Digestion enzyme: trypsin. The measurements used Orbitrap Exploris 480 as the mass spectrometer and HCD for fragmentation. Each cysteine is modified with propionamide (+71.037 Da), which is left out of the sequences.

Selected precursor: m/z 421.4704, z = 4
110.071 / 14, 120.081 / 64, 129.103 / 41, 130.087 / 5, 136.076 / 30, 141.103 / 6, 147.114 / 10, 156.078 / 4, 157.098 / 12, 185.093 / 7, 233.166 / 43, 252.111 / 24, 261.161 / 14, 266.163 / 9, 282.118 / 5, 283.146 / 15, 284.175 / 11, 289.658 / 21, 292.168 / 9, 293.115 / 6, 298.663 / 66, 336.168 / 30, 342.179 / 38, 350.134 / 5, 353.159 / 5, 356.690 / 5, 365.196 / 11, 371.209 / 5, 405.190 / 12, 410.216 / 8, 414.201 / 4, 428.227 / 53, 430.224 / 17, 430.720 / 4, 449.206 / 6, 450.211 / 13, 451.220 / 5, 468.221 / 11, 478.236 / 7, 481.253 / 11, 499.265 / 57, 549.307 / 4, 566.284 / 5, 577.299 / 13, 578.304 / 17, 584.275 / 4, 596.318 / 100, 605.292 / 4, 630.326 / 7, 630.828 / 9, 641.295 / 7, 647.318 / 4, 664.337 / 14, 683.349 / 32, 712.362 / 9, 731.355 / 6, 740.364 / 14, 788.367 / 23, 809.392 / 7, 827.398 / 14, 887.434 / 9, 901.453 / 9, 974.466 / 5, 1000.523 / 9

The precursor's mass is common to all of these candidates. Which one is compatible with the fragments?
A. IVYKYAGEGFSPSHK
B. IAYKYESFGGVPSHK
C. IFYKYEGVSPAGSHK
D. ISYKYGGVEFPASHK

Candidate C: IFYKYEGVSPAGSHK. b and y ions matched: 3 for A, 3 for B, 14 for C and 5 for D.

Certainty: confident, 99%
Fragment assignments:
mz,ion
147.114,y1 +K
284.175,y2 +H
371.209,y3 +S
428.227,y4 +G
499.265,y5 +A
596.318,y6 +P
298.663,y6++
683.349,y7 +S
342.179,y7++
566.284,y11++
630.326,y12++ +K
261.161,b2 +IF
901.453,b7
1000.523,b8 +V
129.103,y1-H2O
130.087,y1-NH3
266.163,y2-H2O
410.216,y4-H2O
481.253,y5-H2O
578.304,y6-H2O
289.658,y6-H2O++
827.398,b6-NH3
414.201,b6-NH3++
233.166,a2
157.098,int. GV
185.093,int. SP
292.168,int. YK
293.115,int. YE
350.134,int. YEG
353.159,int. AGSH
449.206,int. YEGV
450.211,int. PAGSH
584.275,int. YKYE
110.071,immonium H
120.081,immonium F
136.076,immonium Y
630.828,y12++ isotope